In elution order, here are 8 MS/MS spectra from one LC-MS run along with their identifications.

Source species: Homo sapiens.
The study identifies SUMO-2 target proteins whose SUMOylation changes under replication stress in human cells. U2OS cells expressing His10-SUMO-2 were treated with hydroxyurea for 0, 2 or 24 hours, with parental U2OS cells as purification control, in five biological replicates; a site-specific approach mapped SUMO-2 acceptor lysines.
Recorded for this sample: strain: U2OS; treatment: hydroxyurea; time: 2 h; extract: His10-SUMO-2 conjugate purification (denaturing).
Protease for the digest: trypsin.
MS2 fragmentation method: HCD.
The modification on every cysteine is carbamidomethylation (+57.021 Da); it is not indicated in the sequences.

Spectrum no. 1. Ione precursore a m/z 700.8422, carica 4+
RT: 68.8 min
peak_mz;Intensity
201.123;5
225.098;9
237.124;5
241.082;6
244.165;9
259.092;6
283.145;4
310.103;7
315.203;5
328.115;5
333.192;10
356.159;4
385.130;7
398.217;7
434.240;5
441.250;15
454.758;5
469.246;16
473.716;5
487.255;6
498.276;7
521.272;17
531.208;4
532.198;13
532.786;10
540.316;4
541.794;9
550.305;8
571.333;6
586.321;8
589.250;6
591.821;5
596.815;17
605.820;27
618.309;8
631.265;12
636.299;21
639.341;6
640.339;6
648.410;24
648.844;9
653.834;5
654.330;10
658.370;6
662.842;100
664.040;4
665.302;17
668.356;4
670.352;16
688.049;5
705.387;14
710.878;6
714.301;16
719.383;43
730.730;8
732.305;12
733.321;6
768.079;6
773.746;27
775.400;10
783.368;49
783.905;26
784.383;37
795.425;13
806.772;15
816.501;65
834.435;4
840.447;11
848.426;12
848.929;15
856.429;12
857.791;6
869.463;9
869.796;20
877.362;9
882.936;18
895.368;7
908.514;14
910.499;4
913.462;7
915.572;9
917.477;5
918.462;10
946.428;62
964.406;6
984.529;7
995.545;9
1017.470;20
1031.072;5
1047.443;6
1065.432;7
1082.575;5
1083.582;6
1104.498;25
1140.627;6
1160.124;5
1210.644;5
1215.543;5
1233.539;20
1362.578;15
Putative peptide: RGPLFSHLSSQNIEESAYFDSTWK isolated at M+1 (very likely, 90%)
Annotation: [(201.123, "int. LS"), (241.082, "int. EE-H2O"), (259.092, "int. EE"), (333.192, "y2"), (398.217, "b7^2"), (434.240, "y3"), (454.758, "b8^2"), (473.716, "y7^2"), (498.276, "b9^2"), (521.272, "y4"), (532.786, "b10-H2O^2"), (541.794, "b10^2"), (571.333, "b5"), (596.815, "b11-H2O^2"), (605.820, "b11^2"), (636.299, "y5"), (653.834, "b12-H2O^2"), (654.330, "b12-NH3^2"), (658.370, "b6"), (662.842, "b12^2"), (719.383, "b13^2"), (783.368, "y6"), (783.905, "b14^2"), (795.425, "b7"), (848.426, "b15^2"), (848.929, "b15^2 isotope"), (882.936, "b16-H2O^2"), (908.514, "b8"), (918.462, "b17-H2O^2"), (946.428, "y7"), (995.545, "b9"), (1017.470, "y8"), (1082.575, "b10"), (1083.582, "b10 isotope"), (1104.498, "y9"), (1210.644, "b11"), (1233.539, "y10"), (1362.578, "y11")]
Probably co-isolated: SHCFVTYSTVEEAVATRTALHGVKWPQSNPK (5+), giving b2 225.098, y2 244.165, b3 385.130, b4 532.198, b5 631.265, y6 670.352, y7 856.429, y8 984.529

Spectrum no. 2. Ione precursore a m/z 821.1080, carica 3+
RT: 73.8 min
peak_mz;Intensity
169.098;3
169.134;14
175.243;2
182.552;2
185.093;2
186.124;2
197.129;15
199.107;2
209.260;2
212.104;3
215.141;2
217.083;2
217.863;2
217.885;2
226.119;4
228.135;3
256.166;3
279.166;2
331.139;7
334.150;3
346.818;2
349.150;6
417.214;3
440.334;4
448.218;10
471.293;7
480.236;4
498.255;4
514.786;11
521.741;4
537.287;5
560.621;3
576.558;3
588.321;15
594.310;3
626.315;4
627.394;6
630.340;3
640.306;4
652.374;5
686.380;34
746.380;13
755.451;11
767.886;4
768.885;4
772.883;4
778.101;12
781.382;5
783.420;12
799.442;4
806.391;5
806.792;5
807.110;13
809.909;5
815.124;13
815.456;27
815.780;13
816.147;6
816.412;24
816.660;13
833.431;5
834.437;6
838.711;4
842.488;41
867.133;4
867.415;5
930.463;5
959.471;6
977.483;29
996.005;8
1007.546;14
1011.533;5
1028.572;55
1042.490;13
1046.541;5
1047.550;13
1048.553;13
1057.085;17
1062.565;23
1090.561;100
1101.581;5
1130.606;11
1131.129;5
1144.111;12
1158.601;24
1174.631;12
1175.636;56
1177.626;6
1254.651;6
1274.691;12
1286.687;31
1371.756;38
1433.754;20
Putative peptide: (+43.01)-ASFVQTRGSIPVFWSQRPNLK (near certain, 99%)
Annotation: [(169.134, "int. PV-CO"), (197.129, "int. PV"), (212.104, "int. PN"), (228.135, "int. VQ"), (331.139, "b3-H2O"), (349.150, "b3"), (417.214, "b7^2"), (448.218, "b4"), (471.293, "y4"), (480.236, "b9-H2O^2"), (514.786, "y8^2"), (588.321, "y9^2"), (594.310, "b11^2"), (627.394, "y5"), (686.380, "y11^2"), (755.451, "y6"), (816.412, "b7-NH3"), (833.431, "b7"), (842.488, "y7"), (959.471, "b9-H2O"), (977.483, "b9"), (996.005, "b17^2"), (1007.546, "y17^2"), (1011.533, "y8-NH3"), (1028.572, "y8"), (1048.553, "y18-NH3^2"), (1057.085, "y18^2"), (1062.565, "a10"), (1090.561, "b10"), (1101.581, "b19^2"), (1130.606, "y19^2"), (1158.601, "y9-NH3"), (1175.636, "y9"), (1274.691, "y10"), (1286.687, "b12"), (1371.756, "y11"), (1433.754, "b13")]

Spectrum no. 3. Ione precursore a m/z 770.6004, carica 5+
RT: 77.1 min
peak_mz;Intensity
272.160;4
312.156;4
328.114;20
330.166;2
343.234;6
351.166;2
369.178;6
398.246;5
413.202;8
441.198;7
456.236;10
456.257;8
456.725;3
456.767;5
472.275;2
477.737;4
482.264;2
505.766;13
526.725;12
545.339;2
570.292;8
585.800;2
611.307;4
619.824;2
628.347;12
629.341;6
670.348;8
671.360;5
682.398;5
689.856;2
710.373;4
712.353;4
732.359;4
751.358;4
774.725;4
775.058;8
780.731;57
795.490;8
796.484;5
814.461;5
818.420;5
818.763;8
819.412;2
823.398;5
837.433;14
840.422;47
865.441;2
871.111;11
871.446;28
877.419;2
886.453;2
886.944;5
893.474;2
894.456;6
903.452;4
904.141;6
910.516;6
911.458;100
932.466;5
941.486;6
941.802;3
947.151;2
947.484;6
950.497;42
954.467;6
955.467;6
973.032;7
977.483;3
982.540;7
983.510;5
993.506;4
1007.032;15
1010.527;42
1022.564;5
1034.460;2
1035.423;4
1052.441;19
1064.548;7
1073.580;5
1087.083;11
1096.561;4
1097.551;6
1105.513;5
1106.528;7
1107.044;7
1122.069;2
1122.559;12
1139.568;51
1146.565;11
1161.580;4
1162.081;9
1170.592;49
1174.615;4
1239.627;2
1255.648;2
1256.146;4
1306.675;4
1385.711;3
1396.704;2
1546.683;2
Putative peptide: (+43.01)-LIRDSPDAVEVTGLPDDIPFRNPNTYDIHRLEK (near certain, 99%)
Annotation: [(272.160, "int. TGL"), (312.156, "int. EVT-H2O"), (328.114, "int. PDD"), (330.166, "int. EVT"), (398.246, "y6^2"), (441.198, "int. LPDD"), (456.236, "b8^2"), (505.766, "b9^2"), (545.339, "y4"), (570.292, "b10^2"), (611.307, "b5-NH3"), (619.824, "b11^2"), (628.347, "b5"), (670.348, "b12^2"), (682.398, "y5"), (689.856, "b13-H2O^2"), (780.731, "y19^3"), (795.490, "y6"), (818.420, "y20^3"), (823.398, "b7-NH3"), (837.433, "y21^3"), (840.422, "b7"), (871.111, "y22^3"), (871.446, "y22^3 isotope"), (893.474, "y7-NH3"), (904.141, "y23^3"), (910.516, "y7"), (911.458, "b8"), (941.486, "y15-H2O^2"), (947.151, "y24^3"), (947.484, "y24^3 isotope"), (950.497, "y15^2"), (982.540, "a9"), (993.506, "b9-NH3"), (1007.032, "y16^2"), (1010.527, "b9"), (1064.548, "y17^2"), (1073.580, "y8"), (1097.551, "b20^2"), (1122.069, "y18^2"), (1122.559, "b10-NH3"), (1139.568, "b10"), (1161.580, "y19-H2O^2"), (1162.081, "y19-NH3^2"), (1170.592, "y19^2"), (1174.615, "y9"), (1255.648, "y21^2"), (1256.146, "y21^2 isotope"), (1385.711, "y11"), (1396.704, "b13")]

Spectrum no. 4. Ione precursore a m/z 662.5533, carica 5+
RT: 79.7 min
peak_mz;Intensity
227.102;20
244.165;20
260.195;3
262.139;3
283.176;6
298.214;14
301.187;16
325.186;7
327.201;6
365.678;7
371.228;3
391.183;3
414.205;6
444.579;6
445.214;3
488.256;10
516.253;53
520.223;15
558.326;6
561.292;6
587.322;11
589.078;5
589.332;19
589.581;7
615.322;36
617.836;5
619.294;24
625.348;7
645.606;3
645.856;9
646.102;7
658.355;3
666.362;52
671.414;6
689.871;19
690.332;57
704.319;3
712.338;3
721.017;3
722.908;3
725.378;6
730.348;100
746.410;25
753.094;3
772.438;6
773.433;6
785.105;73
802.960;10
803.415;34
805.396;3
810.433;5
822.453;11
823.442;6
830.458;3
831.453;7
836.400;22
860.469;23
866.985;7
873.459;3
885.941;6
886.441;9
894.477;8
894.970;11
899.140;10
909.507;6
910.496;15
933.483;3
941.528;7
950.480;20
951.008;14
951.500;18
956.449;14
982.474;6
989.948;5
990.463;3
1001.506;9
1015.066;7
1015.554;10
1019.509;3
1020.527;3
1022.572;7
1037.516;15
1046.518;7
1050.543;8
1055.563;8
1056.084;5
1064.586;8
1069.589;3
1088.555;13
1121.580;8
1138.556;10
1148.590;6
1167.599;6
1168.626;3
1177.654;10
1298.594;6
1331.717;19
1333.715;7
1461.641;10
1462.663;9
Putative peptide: NRSSAVDPEPQVKLEDVLPLAFTRLCEPK (near certain, 99%)
Annotation: [(227.102, "int. PE"), (244.165, "y2"), (325.186, "int. PQV"), (365.678, "b7^2"), (371.228, "int. KLE"), (414.205, "b8^2"), (444.579, "y11^3"), (445.214, "b4"), (488.256, "a5"), (516.253, "b5"), (561.292, "y9^2"), (615.322, "b6"), (617.836, "y10^2"), (666.362, "y11^2"), (712.338, "b7-H2O"), (722.908, "y12^2"), (730.348, "b7"), (772.438, "y13^2"), (785.105, "y20^3"), (860.469, "y22^3"), (886.441, "y7-NH3"), (894.477, "y15^2"), (951.008, "y16^2"), (956.449, "b9"), (1015.066, "y17^2"), (1050.543, "y8"), (1056.084, "y18-NH3^2"), (1064.586, "y18^2"), (1121.580, "y9"), (1168.626, "y20-NH3^2"), (1331.717, "y11")]

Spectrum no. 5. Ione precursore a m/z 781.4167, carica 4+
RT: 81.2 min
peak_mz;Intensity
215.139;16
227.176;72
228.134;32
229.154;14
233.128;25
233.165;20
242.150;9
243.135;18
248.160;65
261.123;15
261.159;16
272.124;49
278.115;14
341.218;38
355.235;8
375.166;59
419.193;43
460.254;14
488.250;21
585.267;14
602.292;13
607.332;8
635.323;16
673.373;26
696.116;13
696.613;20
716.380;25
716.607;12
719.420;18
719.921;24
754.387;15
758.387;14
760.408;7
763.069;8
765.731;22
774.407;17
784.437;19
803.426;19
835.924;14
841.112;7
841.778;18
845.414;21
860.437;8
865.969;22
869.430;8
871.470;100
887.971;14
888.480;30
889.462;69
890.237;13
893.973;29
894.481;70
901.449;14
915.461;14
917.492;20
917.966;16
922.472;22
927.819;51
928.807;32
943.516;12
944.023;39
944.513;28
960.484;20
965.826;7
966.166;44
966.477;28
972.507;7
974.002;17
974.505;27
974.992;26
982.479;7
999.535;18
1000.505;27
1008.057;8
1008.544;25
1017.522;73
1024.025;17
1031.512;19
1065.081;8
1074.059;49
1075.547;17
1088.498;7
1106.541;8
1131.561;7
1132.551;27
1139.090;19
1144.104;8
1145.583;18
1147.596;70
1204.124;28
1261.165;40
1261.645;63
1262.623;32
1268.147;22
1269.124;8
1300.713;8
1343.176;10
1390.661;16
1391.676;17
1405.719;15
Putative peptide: ILNPYNLFLSGDSLRCLQKPNLTTDTK isolated at M+1 (very likely, 85%); or other (long shot, 15%)
Annotation: [(227.176, "b2"), (248.160, "y2"), (341.218, "b3"), (375.166, "int. NPY"), (488.250, "int. LNPY"), (635.323, "int. PYNLF"), (696.116, "y24^4"), (716.380, "y19^3"), (774.407, "y7-H2O"), (841.112, "y22^3"), (887.971, "y15^2"), (888.480, "y15^2 isotope"), (889.462, "y8"), (927.819, "y24^3"), (965.826, "y25^3"), (966.166, "y25^3 isotope"), (974.002, "y17^2"), (974.505, "y17^2 isotope"), (1017.522, "y18^2"), (1074.059, "y19^2"), (1139.090, "y20-NH3^2"), (1147.596, "y20^2"), (1204.124, "y21^2"), (1261.165, "y22^2")]

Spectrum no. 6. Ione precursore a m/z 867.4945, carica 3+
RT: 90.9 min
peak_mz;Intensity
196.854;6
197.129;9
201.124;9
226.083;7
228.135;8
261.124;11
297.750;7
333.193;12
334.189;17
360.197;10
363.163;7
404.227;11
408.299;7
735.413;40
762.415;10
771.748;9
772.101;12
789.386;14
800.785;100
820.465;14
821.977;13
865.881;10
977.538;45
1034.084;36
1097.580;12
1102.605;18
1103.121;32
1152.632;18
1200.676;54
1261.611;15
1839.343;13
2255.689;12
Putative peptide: SIPVHLNSLPRLETLVAEVQAWK (very likely, 90%)
Annotation: [(201.124, "b2"), (333.193, "y2"), (334.189, "int. PVH"), (404.227, "y3"), (800.785, "y21^3"), (820.465, "y14^2"), (977.538, "y17^2"), (1034.084, "y18^2"), (1102.605, "y19^2"), (1200.676, "y21^2")]

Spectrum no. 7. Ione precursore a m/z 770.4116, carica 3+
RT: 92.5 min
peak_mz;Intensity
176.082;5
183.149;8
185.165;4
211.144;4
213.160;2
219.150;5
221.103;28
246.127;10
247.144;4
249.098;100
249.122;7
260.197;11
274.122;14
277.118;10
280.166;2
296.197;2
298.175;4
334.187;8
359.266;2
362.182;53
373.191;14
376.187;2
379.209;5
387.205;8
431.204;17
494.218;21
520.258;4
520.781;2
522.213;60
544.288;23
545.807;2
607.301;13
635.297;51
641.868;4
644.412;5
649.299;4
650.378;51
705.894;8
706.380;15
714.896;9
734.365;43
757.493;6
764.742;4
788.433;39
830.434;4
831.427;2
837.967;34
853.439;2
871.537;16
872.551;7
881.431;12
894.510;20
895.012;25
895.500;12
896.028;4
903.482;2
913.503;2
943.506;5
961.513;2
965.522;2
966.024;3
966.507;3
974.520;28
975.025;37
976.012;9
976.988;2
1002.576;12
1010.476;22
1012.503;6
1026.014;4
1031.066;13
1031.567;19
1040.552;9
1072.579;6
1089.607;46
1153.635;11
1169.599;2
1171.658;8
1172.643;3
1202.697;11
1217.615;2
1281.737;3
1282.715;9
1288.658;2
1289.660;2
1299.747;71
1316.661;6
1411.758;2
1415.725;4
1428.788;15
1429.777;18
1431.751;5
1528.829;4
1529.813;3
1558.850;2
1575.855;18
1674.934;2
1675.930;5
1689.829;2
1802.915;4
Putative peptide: (-17.03)-QHLCLVFEPLSMNLREVLK (near certain, 99%)
Annotation: [(183.149, "int. PL-CO"), (185.165, "int. LV-CO"), (211.144, "int. PL"), (213.160, "int. LV"), (219.150, "int. VF-CO"), (221.103, "a2"), (246.127, "int. LC-CO"), (247.144, "int. VF"), (249.098, "b2"), (249.122, "int. FE-CO"), (260.197, "y2"), (274.122, "int. LC"), (277.118, "int. FE"), (280.166, "int. PLS-H2O"), (298.175, "int. PLS"), (334.187, "a3"), (359.266, "y3"), (362.182, "b3"), (373.191, "int. CLV"), (376.187, "int. VFE"), (387.205, "int. LCL"), (494.218, "a4"), (520.258, "int. CLVF"), (522.213, "b4"), (607.301, "a5"), (635.297, "b5"), (641.868, "y11-NH3^2"), (644.412, "y5"), (650.378, "y11^2"), (705.894, "y12-H2O^2"), (706.380, "y12-NH3^2"), (714.896, "y12^2"), (734.365, "b6"), (757.493, "y6"), (764.742, "prec-NH3^3"), (788.433, "y13^2"), (837.967, "y14^2"), (853.439, "a7"), (871.537, "y7"), (881.431, "b7"), (894.510, "y15^2"), (895.012, "y15^2 isotope"), (965.522, "y16-H2O^2"), (966.024, "y16-H2O^2 isotope"), (974.520, "y16^2"), (975.025, "y16^2 isotope"), (1002.576, "y8"), (1010.476, "b8"), (1031.066, "y17^2"), (1031.567, "y17^2 isotope"), (1072.579, "y9-NH3"), (1089.607, "y9"), (1202.697, "y10"), (1281.737, "y11-H2O"), (1282.715, "y11-NH3"), (1299.747, "y11"), (1411.758, "y12-NH3"), (1428.788, "y12"), (1575.855, "y13"), (1674.934, "y14")]

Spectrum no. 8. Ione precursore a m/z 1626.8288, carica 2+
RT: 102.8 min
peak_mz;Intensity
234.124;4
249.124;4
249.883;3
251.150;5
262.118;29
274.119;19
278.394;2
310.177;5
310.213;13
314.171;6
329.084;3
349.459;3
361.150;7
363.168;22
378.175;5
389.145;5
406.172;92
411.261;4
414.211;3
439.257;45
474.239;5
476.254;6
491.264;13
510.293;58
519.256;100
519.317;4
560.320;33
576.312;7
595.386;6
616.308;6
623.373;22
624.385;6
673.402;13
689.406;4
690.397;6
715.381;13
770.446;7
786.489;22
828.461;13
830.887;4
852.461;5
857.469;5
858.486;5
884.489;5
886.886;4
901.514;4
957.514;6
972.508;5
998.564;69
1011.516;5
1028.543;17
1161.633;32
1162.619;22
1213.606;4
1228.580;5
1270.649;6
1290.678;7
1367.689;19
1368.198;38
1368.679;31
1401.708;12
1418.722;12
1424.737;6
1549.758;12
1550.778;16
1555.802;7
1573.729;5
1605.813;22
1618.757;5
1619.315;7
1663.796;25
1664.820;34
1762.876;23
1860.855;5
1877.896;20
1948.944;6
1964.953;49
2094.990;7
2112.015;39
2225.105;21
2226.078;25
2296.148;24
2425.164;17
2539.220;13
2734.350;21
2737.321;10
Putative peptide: (+43.01)-TFNLPVLEALFSDVNMQEYPDLIHIYK (very likely, 90%)
Annotation: [(234.124, "int. FN-CO"), (251.150, "int. IH"), (262.118, "int. FN"), (274.119, "b2-H2O"), (310.177, "y2"), (310.213, "int. LPV"), (314.171, "int. LEA"), (378.175, "a3"), (389.145, "b3-NH3"), (406.172, "b3"), (414.211, "int. HIY"), (439.257, "int. PVLE"), (491.264, "a4"), (510.293, "int. PVLEA"), (519.256, "b4"), (560.320, "y4"), (576.312, "int. PDLIH"), (616.308, "b5"), (623.373, "int. PVLEAL"), (673.402, "y5"), (715.381, "b6"), (786.489, "y6"), (828.461, "b7"), (884.489, "y7-NH3"), (901.514, "y7"), (957.514, "b8"), (998.564, "y8"), (1011.516, "b9-NH3"), (1028.543, "b9"), (1161.633, "y9"), (1290.678, "y10"), (1367.689, "y23^2"), (1368.198, "y23^2 isotope"), (1401.708, "y11-NH3"), (1418.722, "y11"), (1549.758, "y12"), (1663.796, "y13"), (1762.876, "y14"), (1860.855, "y15-NH3"), (1877.896, "y15"), (1964.953, "y16"), (2094.990, "y17-NH3"), (2112.015, "y17"), (2225.105, "y18"), (2296.148, "y19"), (2425.164, "y20"), (2734.350, "y23")]